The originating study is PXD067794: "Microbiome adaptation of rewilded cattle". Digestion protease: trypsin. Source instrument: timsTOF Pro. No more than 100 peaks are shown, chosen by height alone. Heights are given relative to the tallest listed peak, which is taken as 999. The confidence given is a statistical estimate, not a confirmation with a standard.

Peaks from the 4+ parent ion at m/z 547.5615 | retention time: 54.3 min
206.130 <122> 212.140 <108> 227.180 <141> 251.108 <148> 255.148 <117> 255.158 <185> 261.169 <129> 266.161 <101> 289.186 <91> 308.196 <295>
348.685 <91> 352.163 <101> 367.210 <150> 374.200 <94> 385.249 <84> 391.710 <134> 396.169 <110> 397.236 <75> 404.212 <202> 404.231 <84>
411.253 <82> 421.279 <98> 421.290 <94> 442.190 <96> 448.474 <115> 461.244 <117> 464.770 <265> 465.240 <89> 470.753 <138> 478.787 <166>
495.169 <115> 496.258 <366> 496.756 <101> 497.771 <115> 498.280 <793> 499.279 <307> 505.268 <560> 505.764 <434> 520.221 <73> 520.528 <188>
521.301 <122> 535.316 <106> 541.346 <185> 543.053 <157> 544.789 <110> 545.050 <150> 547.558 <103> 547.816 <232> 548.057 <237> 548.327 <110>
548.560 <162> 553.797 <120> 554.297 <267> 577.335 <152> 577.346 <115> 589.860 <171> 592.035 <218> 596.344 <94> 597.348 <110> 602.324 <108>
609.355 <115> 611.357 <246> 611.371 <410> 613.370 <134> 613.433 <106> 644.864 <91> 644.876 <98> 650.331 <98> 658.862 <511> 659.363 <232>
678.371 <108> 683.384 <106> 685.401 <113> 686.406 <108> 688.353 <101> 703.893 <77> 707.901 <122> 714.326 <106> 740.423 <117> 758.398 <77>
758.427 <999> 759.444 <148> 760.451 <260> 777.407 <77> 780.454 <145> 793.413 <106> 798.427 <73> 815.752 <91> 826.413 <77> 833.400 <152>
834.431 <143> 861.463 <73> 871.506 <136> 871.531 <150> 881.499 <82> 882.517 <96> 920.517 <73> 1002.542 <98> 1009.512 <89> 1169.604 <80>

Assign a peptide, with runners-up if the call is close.
EFHSRPALAPPLIFISHVR
How sure: near certain, 99%

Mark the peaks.
y6 (758.427), y4 (498.280), b9 2+ (505.268), b12 2+ (658.862), b9-H2O 2+ (496.258), y4 isotope (499.279), internal PPL (308.196), y5 (611.357), b12 2+ isotope (659.363), y10 2+ (589.860), parent-H2O 4+ (543.053), b4 2+ (251.108), y7 (871.506), y3 2+ (206.130), b10 2+ (553.797), y6-H2O (740.423), b3-H2O (396.169), b10-H2O 2+ (544.789), b11 2+ (602.324), parent 4+ (547.558), b9-H2O 2+ isotope (496.756), internal PPLI (421.279), b9 (1009.512), y3 (411.253)

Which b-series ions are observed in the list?
b4, b9, b10, b11 and b12.